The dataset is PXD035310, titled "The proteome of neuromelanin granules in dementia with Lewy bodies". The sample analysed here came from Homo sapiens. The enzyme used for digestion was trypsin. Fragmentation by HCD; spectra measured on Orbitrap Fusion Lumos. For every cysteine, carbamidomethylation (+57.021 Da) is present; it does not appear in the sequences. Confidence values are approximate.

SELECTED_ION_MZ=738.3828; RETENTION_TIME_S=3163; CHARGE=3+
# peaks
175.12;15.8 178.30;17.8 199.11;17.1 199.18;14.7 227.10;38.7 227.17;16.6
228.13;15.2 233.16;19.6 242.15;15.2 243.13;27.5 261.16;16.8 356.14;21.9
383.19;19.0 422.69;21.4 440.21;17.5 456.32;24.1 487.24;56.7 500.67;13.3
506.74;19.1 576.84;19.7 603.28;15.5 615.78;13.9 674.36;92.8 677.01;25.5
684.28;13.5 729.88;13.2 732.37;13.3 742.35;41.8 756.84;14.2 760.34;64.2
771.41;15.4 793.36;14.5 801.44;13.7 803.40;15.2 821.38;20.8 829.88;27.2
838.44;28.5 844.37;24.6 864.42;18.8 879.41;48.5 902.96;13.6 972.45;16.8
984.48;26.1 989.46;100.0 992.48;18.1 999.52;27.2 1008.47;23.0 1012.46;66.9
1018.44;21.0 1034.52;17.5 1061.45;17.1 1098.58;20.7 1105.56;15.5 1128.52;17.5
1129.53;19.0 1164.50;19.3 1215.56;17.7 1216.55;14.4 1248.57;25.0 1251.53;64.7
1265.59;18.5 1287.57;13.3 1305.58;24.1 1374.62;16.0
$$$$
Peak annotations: 456.32 (y4), 576.84 (y10 2+), 838.44 (y15 2+), 902.96 (y16 2+), 677.01 (y18 3+), 1061.45 (b10), 1374.62 (b13), 829.88 (b15 2+), 879.41 (b16 2+), 984.48 (b18 2+), 732.37 (p-H2O 3+)
Peptide candidates:
  AISHEHSPSDLEAHFVPLVK (confidence 90%)
Bonds covered: 8 of 19 | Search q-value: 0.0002 | Species: Homo sapiens | Observed mass: 2212.127 Da | Residues whose order the peaks leave open: A1-I2, S3-H4, H6-D10, L11-A13, H14-F15, P17-L18, V19-K20